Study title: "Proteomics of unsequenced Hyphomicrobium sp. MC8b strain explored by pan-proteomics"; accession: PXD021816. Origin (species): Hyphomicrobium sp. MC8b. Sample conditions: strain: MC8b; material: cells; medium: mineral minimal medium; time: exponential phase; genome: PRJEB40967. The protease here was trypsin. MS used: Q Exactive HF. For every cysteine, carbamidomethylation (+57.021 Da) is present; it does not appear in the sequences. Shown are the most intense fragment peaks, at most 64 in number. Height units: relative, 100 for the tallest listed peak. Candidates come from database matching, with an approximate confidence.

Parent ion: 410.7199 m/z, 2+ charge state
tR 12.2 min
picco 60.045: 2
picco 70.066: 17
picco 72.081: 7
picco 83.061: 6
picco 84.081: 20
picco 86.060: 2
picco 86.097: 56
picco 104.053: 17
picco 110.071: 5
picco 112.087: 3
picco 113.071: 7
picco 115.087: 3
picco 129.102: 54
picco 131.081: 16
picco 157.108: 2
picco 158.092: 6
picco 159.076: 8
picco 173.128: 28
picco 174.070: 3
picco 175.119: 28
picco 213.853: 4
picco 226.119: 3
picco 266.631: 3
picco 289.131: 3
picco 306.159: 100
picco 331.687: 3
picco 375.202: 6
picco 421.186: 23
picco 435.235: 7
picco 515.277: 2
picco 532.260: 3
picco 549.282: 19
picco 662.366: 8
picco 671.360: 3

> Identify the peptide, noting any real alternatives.
ASLKDMR - 99%

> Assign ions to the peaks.
175.119 y1 +R, 306.159 y2 +M, 421.186 y3 +D, 549.282 y4 +K, 662.366 y5 +L, 331.687 y5^2+, 375.202 y6^2+ +S, 159.076 b2 +AS, 515.277 b5 +LKD, 157.108 y1-18, 158.092 y1-17, 289.131 y2-17, 532.260 y4-17, 266.631 y4-17^2+, 131.081 a2, 60.045 immonium S, 84.081 immonium K-17, 86.097 immonium L/I, 104.053 immonium M, 112.087 immonium R-17

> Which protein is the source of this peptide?
ATP synthase gamma chain (atpG, A0A1I7NTF7, Hyphomicrobium facile), residues 2 to 8 (shared; other genes: 1).

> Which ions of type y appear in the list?
y1, y2, y3, y4, y5 and y6.

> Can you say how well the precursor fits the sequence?
We calculate m/z 410.7209, so the error is -2.5 ppm.